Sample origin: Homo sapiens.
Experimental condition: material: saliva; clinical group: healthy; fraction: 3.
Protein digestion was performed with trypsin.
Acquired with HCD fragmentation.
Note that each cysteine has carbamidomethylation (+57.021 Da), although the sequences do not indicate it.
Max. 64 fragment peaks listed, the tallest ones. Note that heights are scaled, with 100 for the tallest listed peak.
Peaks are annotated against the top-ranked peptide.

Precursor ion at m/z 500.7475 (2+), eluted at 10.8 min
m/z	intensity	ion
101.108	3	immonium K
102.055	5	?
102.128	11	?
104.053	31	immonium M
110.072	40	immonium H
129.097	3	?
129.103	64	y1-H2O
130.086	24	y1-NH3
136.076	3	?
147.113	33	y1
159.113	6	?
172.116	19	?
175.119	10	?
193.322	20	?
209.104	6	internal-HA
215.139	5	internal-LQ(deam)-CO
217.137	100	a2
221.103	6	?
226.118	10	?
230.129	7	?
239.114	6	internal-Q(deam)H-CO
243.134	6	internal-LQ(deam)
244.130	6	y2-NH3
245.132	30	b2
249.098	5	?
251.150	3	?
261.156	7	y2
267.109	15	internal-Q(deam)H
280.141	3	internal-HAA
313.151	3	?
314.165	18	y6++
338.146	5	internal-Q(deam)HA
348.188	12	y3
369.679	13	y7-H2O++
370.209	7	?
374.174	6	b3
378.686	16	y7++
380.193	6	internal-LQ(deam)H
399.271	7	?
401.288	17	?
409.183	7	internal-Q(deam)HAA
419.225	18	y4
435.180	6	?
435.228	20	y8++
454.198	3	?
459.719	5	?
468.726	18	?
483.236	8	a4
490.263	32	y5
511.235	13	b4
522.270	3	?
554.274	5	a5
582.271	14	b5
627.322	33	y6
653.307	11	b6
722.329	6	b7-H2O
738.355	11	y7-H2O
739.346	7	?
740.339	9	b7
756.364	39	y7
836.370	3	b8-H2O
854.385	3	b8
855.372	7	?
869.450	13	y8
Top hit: MLQ(deam)HAASNK
Confidence: 99%
Modifications: deamidation on Q3 | Explained intensity: 79% | Neutral mass: 999.480 Da | Stretches of unproven order: none